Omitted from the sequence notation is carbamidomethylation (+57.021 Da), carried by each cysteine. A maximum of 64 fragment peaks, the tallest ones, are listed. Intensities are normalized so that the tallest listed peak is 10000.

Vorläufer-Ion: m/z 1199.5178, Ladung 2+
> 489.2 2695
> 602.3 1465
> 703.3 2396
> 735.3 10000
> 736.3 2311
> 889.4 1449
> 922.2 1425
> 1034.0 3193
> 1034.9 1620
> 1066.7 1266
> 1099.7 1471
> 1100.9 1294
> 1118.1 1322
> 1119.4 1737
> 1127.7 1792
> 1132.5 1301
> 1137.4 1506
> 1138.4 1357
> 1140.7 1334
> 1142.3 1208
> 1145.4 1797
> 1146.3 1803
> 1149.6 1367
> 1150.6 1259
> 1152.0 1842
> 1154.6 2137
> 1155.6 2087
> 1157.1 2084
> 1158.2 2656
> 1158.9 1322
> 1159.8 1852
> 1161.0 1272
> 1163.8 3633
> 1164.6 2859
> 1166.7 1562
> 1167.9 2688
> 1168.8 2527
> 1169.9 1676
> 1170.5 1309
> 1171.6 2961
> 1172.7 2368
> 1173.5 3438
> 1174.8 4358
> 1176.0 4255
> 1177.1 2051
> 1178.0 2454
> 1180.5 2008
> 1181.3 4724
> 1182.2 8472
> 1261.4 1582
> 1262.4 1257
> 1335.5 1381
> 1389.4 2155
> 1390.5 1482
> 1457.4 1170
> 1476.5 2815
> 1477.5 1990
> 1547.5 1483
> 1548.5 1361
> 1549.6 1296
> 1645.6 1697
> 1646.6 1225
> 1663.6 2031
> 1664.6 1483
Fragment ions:
489.2  y4
602.3  y5
703.3  y6
889.4  y7
922.2  b7
1119.4  b10-18
1132.5  y9
1137.4  b10
1138.4  b10 iso1
1261.4  y10
1262.4  y10 iso1
1389.4  y12
1390.5  y12 iso1
1476.5  y13
1477.5  y13 iso1
1547.5  y14
1548.5  y14 iso1
Rank 1: M(ox)VYDYYASGAEDQWTLAENR
Certainty: probable
Theoretical neutral mass: 2397.0219 Da; Precursor error: -0.4 ppm; Intensity explained: 21%; Backbone bonds with an ion: 9 of 19; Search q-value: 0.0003; Measured neutral mass: 2397.021 Da; Stretches of unproven order: M1-Y6, G9-A10, D12-Q13, A17-R20

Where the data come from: The peptides result from digestion with trypsin. Frag. method: CID. Fragment tolerance: 0.5 m/z.